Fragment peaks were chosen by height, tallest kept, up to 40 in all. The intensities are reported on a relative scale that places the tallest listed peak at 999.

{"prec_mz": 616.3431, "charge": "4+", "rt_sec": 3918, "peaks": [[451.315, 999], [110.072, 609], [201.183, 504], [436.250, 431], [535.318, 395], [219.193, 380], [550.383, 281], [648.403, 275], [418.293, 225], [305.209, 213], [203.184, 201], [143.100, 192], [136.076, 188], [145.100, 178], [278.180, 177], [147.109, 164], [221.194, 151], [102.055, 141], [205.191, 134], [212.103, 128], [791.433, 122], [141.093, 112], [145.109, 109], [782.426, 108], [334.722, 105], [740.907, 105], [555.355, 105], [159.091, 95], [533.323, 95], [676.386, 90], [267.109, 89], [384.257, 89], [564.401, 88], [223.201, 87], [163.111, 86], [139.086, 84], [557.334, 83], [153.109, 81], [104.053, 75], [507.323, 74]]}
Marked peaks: y1 +K[iTRAQ8plex] 451.315, y2 +V 550.383, b1 +[iTRAQ8plex]-M 436.250, b2 +V 535.318, b3 +L 648.403, b9++ 676.386, b10++ +E 740.907, b11++ +T 791.433, b11-H2O++ 782.426, a2 507.323, internal-PN 212.103, internal-EH 267.109, imm E 102.055, imm M 104.053, imm H 110.072, whole tag 305.209
Proposed peptide: [iTRAQ8plex]-MVLPNLLEHETMAEVK[iTRAQ8plex]
Confidence: 0.99
Modified residues: an iTRAQ 8-plex tag on the N-terminus and an iTRAQ 8-plex tag on K16
Precursor mass error: -4.1 ppm
Matched intensity: 53%
Cleavages seen: 8 of 15
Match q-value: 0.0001
Source protein: Secreted frizzled-related protein 1 (SFRP1, Q8N474)
Residues: 76-91
Species: Homo sapiens
Observed mass: 2461.343 Da
Order not fixed by the main ion series: P4-H9, M12-E14

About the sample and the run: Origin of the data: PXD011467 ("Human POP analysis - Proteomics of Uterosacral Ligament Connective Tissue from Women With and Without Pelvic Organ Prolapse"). organism=Homo sapiens. The study looks for proteins that differ in uterosacral ligament connective tissue between women with pelvic organ prolapse and control women. Tissue from four prolapse patients and four controls was labelled with iTRAQ, and the labelled samples were pooled and analysed together; candidates were checked by western blot. Protein cleavage by trypsin. Which instrument? Q Exactive.